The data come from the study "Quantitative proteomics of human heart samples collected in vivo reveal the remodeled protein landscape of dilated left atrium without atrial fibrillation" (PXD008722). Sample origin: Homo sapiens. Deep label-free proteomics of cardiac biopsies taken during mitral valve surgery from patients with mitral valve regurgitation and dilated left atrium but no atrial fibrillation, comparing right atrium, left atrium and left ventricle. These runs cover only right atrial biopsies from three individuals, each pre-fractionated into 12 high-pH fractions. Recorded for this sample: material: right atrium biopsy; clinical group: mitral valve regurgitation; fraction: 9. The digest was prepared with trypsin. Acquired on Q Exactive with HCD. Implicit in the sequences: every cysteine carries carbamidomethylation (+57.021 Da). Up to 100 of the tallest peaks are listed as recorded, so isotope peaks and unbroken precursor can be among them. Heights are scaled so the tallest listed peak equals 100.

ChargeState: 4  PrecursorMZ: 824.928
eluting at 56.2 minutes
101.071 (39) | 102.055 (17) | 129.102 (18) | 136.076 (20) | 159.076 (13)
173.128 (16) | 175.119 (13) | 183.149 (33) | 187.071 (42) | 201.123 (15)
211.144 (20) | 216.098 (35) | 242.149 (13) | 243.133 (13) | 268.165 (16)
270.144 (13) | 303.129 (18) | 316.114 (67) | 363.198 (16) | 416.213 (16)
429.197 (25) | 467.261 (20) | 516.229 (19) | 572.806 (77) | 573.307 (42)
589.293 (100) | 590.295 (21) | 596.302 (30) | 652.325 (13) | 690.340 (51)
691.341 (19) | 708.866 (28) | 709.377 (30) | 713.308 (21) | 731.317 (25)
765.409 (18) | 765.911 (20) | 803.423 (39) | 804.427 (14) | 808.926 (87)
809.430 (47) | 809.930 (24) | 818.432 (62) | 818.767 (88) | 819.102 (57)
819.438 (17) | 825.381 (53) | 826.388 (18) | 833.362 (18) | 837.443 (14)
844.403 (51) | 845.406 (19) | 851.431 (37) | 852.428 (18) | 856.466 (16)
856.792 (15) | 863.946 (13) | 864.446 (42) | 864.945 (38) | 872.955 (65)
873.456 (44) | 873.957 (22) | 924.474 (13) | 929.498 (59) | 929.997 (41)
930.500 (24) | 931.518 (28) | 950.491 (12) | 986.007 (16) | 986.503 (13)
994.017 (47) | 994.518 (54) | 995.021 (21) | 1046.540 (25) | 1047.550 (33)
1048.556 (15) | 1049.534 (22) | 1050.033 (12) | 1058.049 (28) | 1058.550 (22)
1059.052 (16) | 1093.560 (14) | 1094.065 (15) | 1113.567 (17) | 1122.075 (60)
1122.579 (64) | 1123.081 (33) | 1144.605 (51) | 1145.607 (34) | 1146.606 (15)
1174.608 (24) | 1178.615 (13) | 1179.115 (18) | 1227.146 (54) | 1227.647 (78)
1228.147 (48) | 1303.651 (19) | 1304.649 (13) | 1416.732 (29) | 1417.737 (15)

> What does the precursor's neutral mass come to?
The neutral mass is 3295.683 Da, from (m/z − 1.00728) × 4.

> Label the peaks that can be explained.
101.071 immonium Q; 102.055 immonium E; 159.076 a2; 173.128 int(LS-CO); 175.119 y1; 183.149 int(LP-CO); 187.071 b2; 201.123 int(LS); 211.144 int(LP); 216.098 int(SQ); 242.149 int(QL); 243.133 int(EL); 268.165 int(PLG); 303.129 int(SSQ); 316.114 b3; 363.198 y3; 416.213 int(LSSQ); 429.197 b4; 467.261 int(PLGAQ); 516.229 b5; 589.293 y5; 590.295 y5 M+1; 596.302 int(PLGAQE); 652.325 y11++; 690.340 y6; 691.341 y6 M+1; 708.866 y12++; 713.308 b7-H2O; 731.317 b7; 765.409 y13++; 765.911 y13++ M+1; 803.423 y7; 804.427 y7 M+1; 808.926 y14++; 809.430 y14++ M+1; 809.930 y14++ M+2; 818.432 y22+++; 818.767 y22+++ M+1; 819.102 y22+++ M+2; 819.438 y22+++ M+3; 844.403 b8; 845.406 b8 M+1; 863.946 y15-H2O++; 864.446 y15-NH3++; 864.945 y15-NH3++ M+1; 872.955 y15++; 873.456 y15++ M+1; 873.957 y15++ M+2; 929.498 y16++; 929.997 y16++ M+1; 930.500 y16++ M+2; 931.518 y8; 994.017 y17++; 994.518 y17++ M+1; 995.021 y17++ M+2; 1046.540 y9; 1049.534 y18-NH3++; 1050.033 y18-NH3++ M+1; 1058.049 y18++; 1058.550 y18++ M+1; 1059.052 y18++ M+2; 1093.560 y19++; 1094.065 y19++ M+1; 1113.567 y20-NH3++; 1122.075 y20++; 1122.579 y20++ M+1; 1123.081 y20++ M+2; 1174.608 y10; 1178.615 y21++; 1179.115 y21++ M+1; 1227.146 y22++; 1227.647 y22++ M+1; 1228.147 y22++ M+2; 1303.651 y11; 1304.649 y11 M+1; 1416.732 y12; 1417.737 y12 M+1

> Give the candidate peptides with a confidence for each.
{"AN(+0.98)ELSSQLPLGAQELQSILEQDKLTPESTR": "98%"}

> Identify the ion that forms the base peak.
The annotation at m/z 589.293 is y5, which stands for the last 5 residues (PESTR), charge 1+.

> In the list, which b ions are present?
b2, b3, b4, b5, b7 and b8.